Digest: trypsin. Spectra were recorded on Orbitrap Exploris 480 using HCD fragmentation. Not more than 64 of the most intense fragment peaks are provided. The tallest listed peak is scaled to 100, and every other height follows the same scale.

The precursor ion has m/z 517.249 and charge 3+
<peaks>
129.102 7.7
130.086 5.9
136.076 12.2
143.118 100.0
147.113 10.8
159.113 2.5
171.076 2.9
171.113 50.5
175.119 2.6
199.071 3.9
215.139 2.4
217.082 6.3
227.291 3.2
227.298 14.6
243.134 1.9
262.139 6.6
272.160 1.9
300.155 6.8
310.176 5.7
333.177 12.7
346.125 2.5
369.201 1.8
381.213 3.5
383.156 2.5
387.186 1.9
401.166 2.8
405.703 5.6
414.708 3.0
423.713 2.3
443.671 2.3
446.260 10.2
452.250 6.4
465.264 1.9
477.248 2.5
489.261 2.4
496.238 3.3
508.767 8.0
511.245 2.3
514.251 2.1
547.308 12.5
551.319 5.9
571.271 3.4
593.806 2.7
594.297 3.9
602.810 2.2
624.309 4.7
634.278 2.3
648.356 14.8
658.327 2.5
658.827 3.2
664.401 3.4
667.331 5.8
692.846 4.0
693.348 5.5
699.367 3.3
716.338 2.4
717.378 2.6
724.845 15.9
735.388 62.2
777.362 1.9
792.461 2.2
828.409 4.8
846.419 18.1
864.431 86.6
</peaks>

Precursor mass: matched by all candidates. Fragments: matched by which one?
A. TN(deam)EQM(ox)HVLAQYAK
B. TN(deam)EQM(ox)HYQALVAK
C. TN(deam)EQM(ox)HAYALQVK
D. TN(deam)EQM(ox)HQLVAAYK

D, peptide TN(deam)EQM(ox)HQLVAAYK.

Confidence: 99%
Matched peaks: 147.113 is y1, 310.176 is y2, 381.213 is y3, 452.250 is y4, 551.319 is y5, 664.401 is y6, 792.461 is y7, 465.264 is y8²⁺, 602.810 is y10²⁺, 667.331 is y11²⁺, 724.845 is y12²⁺, 217.082 is b2, 346.125 is b3, 443.671 is b7²⁺, 129.102 is y1-H2O, 130.086 is y1-NH3, 594.297 is y10-NH3²⁺, 658.327 is y11-H2O²⁺, 692.846 is y12-CH4SO²⁺, 716.338 is y12-NH3²⁺, 199.071 is b2-H2O, 511.245 is p-H2O³⁺, 136.076 is Imm-Y, 658.827 is y11-H2O²⁺ 13C, 693.348 is y12-CH4SO²⁺ 13C